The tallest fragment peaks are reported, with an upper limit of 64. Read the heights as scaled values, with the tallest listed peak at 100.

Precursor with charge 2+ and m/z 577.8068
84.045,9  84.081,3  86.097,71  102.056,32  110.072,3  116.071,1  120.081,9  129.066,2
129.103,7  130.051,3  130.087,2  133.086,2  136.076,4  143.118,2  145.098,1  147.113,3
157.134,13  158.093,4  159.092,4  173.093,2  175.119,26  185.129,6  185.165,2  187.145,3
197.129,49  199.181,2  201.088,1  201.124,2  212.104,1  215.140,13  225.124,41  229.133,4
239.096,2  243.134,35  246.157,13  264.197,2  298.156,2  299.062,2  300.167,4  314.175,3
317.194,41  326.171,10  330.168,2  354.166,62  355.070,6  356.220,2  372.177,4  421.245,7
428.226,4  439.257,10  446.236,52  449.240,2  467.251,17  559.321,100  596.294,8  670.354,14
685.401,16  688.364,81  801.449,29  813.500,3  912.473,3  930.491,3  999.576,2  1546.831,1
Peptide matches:
1. [Gln->pyro-Glu]-QLELELEAAR, probability 0.99
Mods: cyclisation to pyroglutamate on the N-terminus
Formula: C50H83N13O18
Precursor mass error: +1.0 ppm
Matched intensity: 86%
Backbone bonds with an ion: 8 of 9
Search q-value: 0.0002
Source protein: Coronin (SMACR_02227, A0A8S8ZN49)
Protein positions: 604-613
Organism: Sordaria macrospora
Peak annotations:
84.045  a1
86.097  immonium L/I
102.056  immonium E
158.093  y1-NH3
173.093  internal EA-CO
175.119  y1
197.129  a2
201.088  internal EA
215.140  internal LE-CO
225.124  b2
229.133  y2-NH3
243.134  internal LE
246.157  y2
300.167  y3-NH3
317.194  y3
326.171  a3
354.166  b3
356.220  internal LEL
372.177  internal ELE
428.226  y4-H2O
439.257  a4
446.236  y4
449.240  b4-H2O
467.251  b4
559.321  y5
596.294  b5
670.354  y6-H2O
688.364  y6
801.449  y7
912.473  y8-H2O
930.491  y8

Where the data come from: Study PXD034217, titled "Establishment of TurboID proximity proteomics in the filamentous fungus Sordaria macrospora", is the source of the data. Sample origin: Sordaria macrospora. The peptides result from digestion with trypsin. MS instrument: Q Exactive HF. Processing: isotope clusters collapsed and converted to charge 1; other peaks left as measured.